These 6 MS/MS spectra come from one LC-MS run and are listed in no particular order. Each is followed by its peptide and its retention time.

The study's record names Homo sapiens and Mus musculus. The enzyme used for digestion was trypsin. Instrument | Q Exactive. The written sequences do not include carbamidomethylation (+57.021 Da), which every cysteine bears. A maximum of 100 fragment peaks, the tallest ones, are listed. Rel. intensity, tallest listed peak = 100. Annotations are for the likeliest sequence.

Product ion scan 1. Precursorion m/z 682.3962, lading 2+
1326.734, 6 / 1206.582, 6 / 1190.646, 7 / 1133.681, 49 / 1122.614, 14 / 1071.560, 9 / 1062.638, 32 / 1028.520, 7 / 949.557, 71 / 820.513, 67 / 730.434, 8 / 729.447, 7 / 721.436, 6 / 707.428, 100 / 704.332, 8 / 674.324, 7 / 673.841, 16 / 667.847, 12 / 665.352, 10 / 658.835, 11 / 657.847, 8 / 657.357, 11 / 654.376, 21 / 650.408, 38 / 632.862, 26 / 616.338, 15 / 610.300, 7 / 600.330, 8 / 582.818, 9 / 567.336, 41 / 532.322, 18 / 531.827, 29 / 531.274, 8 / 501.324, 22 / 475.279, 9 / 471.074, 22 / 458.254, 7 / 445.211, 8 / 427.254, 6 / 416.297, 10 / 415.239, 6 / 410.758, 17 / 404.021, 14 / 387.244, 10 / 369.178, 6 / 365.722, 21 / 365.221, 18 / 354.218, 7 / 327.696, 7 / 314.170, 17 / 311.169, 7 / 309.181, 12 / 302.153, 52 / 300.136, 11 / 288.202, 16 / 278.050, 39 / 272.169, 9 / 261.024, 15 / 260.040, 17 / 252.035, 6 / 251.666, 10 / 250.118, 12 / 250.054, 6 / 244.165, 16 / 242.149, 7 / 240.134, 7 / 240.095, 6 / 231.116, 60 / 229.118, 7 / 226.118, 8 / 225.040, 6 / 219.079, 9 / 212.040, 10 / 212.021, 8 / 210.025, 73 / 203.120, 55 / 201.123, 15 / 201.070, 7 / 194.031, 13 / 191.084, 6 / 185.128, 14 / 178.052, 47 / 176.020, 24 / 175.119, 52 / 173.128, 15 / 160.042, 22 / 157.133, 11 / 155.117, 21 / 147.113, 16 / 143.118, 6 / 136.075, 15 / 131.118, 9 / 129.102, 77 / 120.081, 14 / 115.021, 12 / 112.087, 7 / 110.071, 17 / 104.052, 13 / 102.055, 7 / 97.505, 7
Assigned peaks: [(102.055, "immonium E"), (104.052, "immonium M"), (110.071, "immonium H"), (112.087, "immonium R-NH3"), (157.133, "internal-AL-CO"), (175.119, "y1"), (185.128, "internal-AL"), (203.120, "a2"), (231.116, "b2"), (288.202, "y2"), (302.153, "b3"), (314.170, "internal-ALE"), (354.218, "y6 2+"), (387.244, "a4"), (410.758, "y7 2+"), (415.239, "b4"), (416.297, "y3"), (427.254, "internal-ALEL"), (445.211, "internal-MALE"), (475.279, "y8 2+"), (531.827, "y9 2+"), (567.336, "y10 2+"), (632.862, "y11 2+"), (650.408, "y5"), (657.357, "b6"), (707.428, "y6"), (820.513, "y7"), (949.557, "y8"), (1062.638, "y9"), (1133.681, "y10")]
Peptide candidates:
1) VMALELGPHKIR, very high
RT (min): 76.3

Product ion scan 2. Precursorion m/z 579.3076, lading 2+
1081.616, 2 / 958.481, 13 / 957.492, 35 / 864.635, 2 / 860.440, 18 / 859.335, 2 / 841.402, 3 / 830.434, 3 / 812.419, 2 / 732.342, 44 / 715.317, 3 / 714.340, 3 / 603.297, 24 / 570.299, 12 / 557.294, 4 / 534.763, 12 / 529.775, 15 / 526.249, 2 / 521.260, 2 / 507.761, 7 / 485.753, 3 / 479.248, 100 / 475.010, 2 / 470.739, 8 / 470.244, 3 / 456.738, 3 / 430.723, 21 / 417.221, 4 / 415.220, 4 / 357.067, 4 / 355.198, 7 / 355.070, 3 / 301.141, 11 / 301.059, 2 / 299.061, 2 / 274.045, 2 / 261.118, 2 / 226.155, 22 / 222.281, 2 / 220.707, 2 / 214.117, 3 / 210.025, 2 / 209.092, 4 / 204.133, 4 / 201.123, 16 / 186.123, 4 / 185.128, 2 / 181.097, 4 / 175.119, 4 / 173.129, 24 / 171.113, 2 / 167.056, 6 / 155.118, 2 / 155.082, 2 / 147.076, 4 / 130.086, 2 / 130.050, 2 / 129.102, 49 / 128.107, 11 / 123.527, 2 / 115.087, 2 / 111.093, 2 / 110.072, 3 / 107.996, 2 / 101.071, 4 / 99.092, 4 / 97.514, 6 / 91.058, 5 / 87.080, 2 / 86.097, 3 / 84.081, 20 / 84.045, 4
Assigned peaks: [(84.045, "immonium E-H2O"), (84.081, "immonium K-NH3"), (101.071, "immonium Q"), (130.050, "y1-NH3"), (147.076, "y1"), (173.129, "a2"), (201.123, "b2"), (226.155, "internal-PK"), (261.118, "y2"), (355.198, "internal-PKE"), (417.221, "y3"), (430.723, "y6 2+"), (470.244, "y7-H2O 2+"), (470.739, "y7-NH3 2+"), (479.248, "y7 2+"), (521.260, "y8-NH3 2+"), (529.775, "y8 2+"), (570.299, "p-H2O 2+"), (603.297, "y4"), (715.317, "y5-NH3"), (732.342, "y5"), (860.440, "y6"), (957.492, "y7")]
Peptide candidates:
1) VTPKEWRNQ, very high
RT (min): 38.4

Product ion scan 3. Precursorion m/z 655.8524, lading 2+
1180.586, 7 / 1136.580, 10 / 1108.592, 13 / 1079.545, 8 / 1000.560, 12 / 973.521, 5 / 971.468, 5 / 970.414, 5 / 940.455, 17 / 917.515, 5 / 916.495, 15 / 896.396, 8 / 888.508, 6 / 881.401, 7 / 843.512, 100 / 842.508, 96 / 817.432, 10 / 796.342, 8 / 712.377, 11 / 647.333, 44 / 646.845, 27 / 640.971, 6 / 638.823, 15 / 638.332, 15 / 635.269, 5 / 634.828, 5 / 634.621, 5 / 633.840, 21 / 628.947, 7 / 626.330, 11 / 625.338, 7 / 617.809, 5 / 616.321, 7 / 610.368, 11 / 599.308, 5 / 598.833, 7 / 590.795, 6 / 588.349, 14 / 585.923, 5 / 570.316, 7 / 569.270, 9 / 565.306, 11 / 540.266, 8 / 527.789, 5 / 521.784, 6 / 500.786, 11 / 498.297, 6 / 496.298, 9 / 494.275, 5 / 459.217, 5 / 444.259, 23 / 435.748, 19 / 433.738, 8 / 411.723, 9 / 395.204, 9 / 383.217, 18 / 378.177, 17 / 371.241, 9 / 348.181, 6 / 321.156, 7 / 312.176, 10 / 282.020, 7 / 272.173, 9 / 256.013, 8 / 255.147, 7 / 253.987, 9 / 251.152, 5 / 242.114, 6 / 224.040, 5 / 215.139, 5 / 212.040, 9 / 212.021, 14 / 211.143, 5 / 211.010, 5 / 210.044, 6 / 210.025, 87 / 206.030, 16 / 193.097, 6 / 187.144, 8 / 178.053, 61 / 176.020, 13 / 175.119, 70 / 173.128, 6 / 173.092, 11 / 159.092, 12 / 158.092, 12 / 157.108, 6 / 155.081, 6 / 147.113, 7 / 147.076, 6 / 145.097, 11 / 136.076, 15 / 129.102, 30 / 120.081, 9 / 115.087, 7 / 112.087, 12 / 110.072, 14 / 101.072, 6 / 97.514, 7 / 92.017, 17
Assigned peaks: [(112.087, "immonium R-NH3"), (120.081, "immonium F"), (136.076, "immonium Y"), (157.108, "y1-H2O"), (158.092, "y1-NH3"), (175.119, "y1"), (187.144, "a2"), (215.139, "b2"), (321.156, "y2-NH3"), (348.181, "y6-NH3 2+"), (371.241, "b3"), (378.177, "y3-NH3"), (395.204, "y3"), (494.275, "y4"), (540.266, "y9-NH3 2+"), (565.306, "y5"), (590.795, "y10-NH3 2+"), (599.308, "y10 2+"), (646.845, "p-H2O 2+"), (647.333, "p-NH3 2+"), (712.377, "y6"), (817.432, "b7"), (888.508, "a8"), (916.495, "b8"), (940.455, "y8"), (973.521, "b9"), (1079.545, "y9-NH3"), (1108.592, "a10"), (1136.580, "b10"), (1180.586, "y10-NH3")]
Peptide candidates:
1) LTRNNFAVGYR, very high
RT (min): 66.0

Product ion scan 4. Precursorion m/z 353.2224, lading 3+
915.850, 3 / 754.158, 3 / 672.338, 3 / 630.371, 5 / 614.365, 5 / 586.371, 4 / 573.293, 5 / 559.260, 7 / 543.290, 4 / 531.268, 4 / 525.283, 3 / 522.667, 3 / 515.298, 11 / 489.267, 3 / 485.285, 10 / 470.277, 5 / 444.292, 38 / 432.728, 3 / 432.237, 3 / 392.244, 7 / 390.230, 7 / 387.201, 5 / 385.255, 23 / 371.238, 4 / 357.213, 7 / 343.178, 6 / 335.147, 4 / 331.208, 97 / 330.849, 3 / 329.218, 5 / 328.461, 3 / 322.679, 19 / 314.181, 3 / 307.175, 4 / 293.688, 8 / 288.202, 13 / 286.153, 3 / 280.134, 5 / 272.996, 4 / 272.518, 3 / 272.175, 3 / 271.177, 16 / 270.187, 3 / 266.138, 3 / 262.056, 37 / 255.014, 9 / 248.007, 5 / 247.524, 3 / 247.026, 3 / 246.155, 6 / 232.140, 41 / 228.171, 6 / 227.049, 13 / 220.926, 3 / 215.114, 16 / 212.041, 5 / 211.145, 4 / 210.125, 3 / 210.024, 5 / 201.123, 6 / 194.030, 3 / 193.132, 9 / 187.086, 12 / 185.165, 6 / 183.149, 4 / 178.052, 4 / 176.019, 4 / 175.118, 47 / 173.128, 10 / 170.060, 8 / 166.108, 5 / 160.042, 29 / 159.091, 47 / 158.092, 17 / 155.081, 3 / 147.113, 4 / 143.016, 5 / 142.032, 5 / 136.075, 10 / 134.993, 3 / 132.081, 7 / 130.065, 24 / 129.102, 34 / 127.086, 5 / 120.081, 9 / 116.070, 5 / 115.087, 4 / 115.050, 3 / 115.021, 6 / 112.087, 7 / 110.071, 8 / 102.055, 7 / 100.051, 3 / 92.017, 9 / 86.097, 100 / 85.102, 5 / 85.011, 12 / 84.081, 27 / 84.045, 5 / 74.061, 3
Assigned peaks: [(74.061, "immonium T"), (84.081, "immonium K-NH3"), (86.097, "immonium L/I"), (112.087, "immonium R-NH3"), (158.092, "y1-NH3"), (159.091, "immonium W"), (166.108, "y3 2+"), (173.128, "internal-TV-CO"), (175.118, "y1"), (201.123, "internal-TV"), (211.145, "b2-NH3"), (215.114, "y2-NH3"), (228.171, "b2"), (232.140, "y2"), (286.153, "internal-VW"), (307.175, "y5-NH3 2+"), (314.181, "y3-NH3"), (329.218, "b3"), (331.208, "y3"), (387.201, "internal-TVW"), (444.292, "y4"), (515.298, "internal-KTVW"), (586.371, "a5"), (614.365, "b5"), (630.371, "y5")]
Peptide candidates:
1) VKTVWLVGR, high
2) VKTVWIVGR, very low
These differ only by I and L, which have the same mass.
RT (min): 80.4

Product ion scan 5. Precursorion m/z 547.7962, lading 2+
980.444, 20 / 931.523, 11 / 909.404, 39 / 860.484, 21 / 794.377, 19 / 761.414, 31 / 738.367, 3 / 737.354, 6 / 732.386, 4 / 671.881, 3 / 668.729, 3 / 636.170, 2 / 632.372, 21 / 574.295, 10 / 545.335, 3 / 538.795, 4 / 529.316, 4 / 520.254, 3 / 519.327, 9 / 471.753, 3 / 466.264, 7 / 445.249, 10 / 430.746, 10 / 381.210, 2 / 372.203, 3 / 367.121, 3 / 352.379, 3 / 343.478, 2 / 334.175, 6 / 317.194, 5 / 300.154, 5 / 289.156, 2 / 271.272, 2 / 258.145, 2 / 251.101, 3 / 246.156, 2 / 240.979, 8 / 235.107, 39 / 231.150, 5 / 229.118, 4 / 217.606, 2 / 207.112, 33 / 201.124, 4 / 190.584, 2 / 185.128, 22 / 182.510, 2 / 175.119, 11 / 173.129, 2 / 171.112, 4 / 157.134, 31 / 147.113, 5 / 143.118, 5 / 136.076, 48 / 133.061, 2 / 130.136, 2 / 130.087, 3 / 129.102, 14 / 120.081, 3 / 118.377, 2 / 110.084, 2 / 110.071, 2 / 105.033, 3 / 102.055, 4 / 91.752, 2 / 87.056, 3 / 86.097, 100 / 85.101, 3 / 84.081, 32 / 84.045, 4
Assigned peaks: [(84.045, "immonium E-H2O"), (84.081, "immonium K-NH3"), (86.097, "immonium L/I"), (102.055, "immonium E"), (129.102, "y1-H2O"), (130.087, "y1-NH3"), (136.076, "immonium Y"), (143.118, "internal-AV-CO"), (147.113, "y1"), (171.112, "internal-AV"), (173.129, "internal-SI-CO"), (201.124, "internal-SI"), (207.112, "a2"), (229.118, "internal-VE"), (235.107, "b2"), (258.145, "y2-H2O"), (334.175, "b3"), (372.203, "y6-H2O 2+"), (381.210, "y6 2+"), (430.746, "y7 2+"), (466.264, "y8 2+"), (538.795, "p-H2O 2+"), (545.335, "y4"), (632.372, "y5"), (761.414, "y6"), (860.484, "y7"), (931.523, "y8")]
Peptide candidates:
1) YAVESIREK, very high
Probable co-eluting peptide: IADGYEQAAR/2 at m/z 547.27, with y1 175.119, b2 185.128, y2 246.156, b3 300.154, y3 317.194, y4 445.249, y5 574.295, y6 737.354, y7 794.377, y8 909.404, y9 980.444
RT (min): 48.3

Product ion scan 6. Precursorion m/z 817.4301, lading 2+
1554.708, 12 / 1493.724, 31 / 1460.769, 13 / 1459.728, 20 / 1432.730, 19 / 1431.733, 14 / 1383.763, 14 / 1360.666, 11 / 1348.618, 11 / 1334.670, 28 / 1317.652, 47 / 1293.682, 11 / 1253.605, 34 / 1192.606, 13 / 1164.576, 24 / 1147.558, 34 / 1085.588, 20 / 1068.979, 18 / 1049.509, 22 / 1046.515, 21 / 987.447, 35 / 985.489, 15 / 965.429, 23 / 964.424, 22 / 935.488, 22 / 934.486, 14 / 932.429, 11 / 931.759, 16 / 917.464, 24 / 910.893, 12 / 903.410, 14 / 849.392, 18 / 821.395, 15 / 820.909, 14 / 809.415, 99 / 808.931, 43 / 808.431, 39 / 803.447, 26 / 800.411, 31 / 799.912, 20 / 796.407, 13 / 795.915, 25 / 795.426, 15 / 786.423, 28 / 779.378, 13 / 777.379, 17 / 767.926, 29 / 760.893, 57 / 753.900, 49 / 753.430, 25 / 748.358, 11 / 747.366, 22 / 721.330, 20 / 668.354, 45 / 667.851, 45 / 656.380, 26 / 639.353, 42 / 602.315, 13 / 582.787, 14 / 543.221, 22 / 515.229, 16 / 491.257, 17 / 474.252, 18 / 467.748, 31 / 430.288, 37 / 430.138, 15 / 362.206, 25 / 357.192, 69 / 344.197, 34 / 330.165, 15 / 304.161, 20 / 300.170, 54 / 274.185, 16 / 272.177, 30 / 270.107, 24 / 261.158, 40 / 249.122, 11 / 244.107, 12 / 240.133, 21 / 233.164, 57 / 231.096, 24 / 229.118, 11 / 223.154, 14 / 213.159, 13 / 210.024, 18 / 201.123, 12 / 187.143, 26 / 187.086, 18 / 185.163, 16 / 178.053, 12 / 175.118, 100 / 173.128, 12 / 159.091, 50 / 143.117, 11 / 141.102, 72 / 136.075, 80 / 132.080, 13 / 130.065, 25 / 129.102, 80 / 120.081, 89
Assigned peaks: [(120.081, "immonium F"), (159.091, "immonium W"), (175.118, "y1"), (272.177, "a2"), (274.185, "y2"), (300.170, "b2"), (357.192, "b3"), (430.288, "y3"), (467.748, "y7 2+"), (582.787, "y9 2+"), (639.353, "y5-NH3"), (656.380, "y5"), (667.851, "y11 2+"), (668.354, "y11 2+ isotope"), (760.893, "y12 2+"), (786.423, "y6-NH3"), (803.447, "y6"), (808.431, "p-H2O 2+"), (808.931, "p-H2O 2+ isotope"), (917.464, "y7-NH3"), (934.486, "y7"), (1046.515, "y8-NH3"), (1147.558, "y9-NH3"), (1164.576, "y9"), (1317.652, "y11-NH3"), (1334.670, "y11"), (1360.666, "b11"), (1431.733, "a12"), (1432.730, "a12 isotope"), (1459.728, "b12")]
Peptide candidates:
1) LWGLTEMFPERVR, very high
RT (min): 132.2